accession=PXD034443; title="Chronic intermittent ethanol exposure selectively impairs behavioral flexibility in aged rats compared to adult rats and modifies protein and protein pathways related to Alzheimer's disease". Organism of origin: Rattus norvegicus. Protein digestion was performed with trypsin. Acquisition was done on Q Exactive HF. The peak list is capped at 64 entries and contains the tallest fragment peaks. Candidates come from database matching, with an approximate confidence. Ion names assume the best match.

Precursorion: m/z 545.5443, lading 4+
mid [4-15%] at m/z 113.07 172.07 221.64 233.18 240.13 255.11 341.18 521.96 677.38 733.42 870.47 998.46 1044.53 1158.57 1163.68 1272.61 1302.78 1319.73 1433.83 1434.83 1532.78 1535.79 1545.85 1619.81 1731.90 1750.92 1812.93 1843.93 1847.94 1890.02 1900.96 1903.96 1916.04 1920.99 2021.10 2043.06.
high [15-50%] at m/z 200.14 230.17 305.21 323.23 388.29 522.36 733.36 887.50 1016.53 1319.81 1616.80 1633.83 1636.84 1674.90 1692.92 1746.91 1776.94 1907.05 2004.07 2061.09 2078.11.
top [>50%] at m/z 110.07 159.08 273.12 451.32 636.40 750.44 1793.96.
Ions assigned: 451.32 y1, 522.36 y2, 636.40 y3, 750.44 y4, 887.50 y5, 1319.81 y6, 1434.83 y7, 521.96 y8^3+, 1692.92 y9, 1793.96 y10, 1907.05 y11, 2021.10 y12, 2078.11 y13, 159.08 b2, 273.12 b3, 733.42 y4-NH3, 870.47 y5-NH3, 1302.78 y6-NH3, 1545.85 y8-H2O, 1674.90 y9-H2O, 1776.94 y10-NH3, 1890.02 y11-NH3, 2004.07 y12-NH3, 2061.09 y13-NH3, 255.11 b3-H2O, 172.07 internal-GN, 677.38 internal-EDK(tmtpro), 110.07 H immonium, 305.21 cleaved tag
Interpretation: TGNLTEEDK(tmtpro)HNNAK(tmtpro)
Estimated probability: 99%
Formula: C79[13C]14H153N23[15N]4O32
Theoretical neutral mass: 2178.1526 Da
Mass error: -2.1 ppm
Intensity explained: 65%
Cleavages seen: 13 of 13
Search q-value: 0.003
Protein match: Plastin-3 (Pls3, Q63598)
Organism: Rattus norvegicus
Neutral mass: 2178.148 Da